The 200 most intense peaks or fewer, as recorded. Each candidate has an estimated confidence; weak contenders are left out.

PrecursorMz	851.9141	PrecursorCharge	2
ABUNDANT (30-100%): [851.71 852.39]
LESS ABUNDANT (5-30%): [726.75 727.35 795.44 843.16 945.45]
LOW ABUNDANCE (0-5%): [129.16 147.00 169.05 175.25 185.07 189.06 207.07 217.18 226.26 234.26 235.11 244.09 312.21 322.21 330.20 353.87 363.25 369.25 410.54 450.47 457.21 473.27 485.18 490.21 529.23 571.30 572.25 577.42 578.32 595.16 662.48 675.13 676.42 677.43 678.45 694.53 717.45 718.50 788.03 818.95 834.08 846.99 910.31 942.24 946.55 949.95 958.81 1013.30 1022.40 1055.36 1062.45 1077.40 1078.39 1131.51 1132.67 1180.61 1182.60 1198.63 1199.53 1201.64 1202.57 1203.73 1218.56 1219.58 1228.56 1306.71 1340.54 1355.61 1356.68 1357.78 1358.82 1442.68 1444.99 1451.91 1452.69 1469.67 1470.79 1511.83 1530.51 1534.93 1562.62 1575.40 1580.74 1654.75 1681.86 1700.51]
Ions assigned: 147.00 y1 +K; 234.26 y2 +S; 363.25 y3 +E; 945.45 y8; 473.27 y8++; 1131.51 y9 +W; 1218.56 y10 +S; 1355.61 y11 +H; 678.45 y11++; 727.35 y12++ +P; 485.18 b4; 572.25 b5 +S; 1340.54 b11; 1469.67 b12 +E; 129.16 y1-H2O; 217.18 y2-NH3; 1201.64 y10-NH3; 330.20 b3-H2O; 457.21 a4; 1199.53 a10; 843.16 prec-H2O++; 946.55 y8 iso1; 1132.67 y9 iso1; 1219.58 y10 iso1; 1356.68 y11 iso1; 1470.79 b12 iso1
Putative peptide: YSPHSWPESRLESK (confidence 0.99)
Molecular formula: C76H111N21O24
Monoisotopic mass: 1701.8111 Da
Mass error: +1.5 ppm
Share of listed intensity explained: 20%
Backbone bonds with an ion: 8 of 13
Species: Mus musculus

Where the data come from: Derived from Mus musculus. The study seeks binding partners of the synaptic protein CTNND2 (delta-catenin) in developing synapses. Synaptic membrane fractions from postnatal day 15 mouse brains were immunoprecipitated with an anti-CTNND2 antibody or control rabbit IgG, and the bound proteins were identified by LC-MS/MS. Brain subcellular fractionation gave CHAPS-solubilised synaptic membranes; co-IP used anti-CTNND2 or IgG cross-linked to protein G magnetic beads; on-bead trypsin/LysC digestion; C18 StageTip desalting; LC-MS/MS on an Orbitrap Fusion. Experimental condition: strain: Swiss; material: brain synaptic membrane fraction; time: postnatal day 15. The peptides result from digestion with trypsin. The measurements used Orbitrap Fusion as the mass spectrometer and HCD for fragmentation. Fragment m/z values are accurate only to about 0.5.